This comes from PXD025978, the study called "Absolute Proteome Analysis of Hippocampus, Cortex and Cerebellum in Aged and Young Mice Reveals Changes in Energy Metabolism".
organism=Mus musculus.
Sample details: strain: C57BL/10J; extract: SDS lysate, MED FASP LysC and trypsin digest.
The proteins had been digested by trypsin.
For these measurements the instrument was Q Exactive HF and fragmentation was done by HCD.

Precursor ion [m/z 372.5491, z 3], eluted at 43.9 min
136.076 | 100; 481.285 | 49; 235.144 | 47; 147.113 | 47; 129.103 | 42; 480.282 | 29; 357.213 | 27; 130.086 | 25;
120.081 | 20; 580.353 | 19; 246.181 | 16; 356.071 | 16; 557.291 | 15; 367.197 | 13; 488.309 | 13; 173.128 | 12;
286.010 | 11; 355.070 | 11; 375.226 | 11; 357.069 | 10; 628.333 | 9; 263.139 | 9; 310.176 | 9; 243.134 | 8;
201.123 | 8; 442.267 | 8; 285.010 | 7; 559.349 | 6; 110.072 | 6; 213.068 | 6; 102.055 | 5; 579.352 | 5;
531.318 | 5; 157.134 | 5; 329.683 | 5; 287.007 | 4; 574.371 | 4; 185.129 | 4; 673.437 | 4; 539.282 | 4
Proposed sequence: KLEADALEVK
Match probability: 99%
Not ruled out: none close
Modifications: none; Explained intensity: 35%; Cleavages seen: 6 of 9; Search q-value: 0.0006
Marked peaks:
102.055  Imm-E
129.103  y1-H2O
130.086  y1-NH3
147.113  y1
246.181  y2
357.213  y3-H2O
375.226  y3
442.267  b4
488.309  y4
539.282  b5-H2O
557.291  b5
559.349  y5
628.333  b6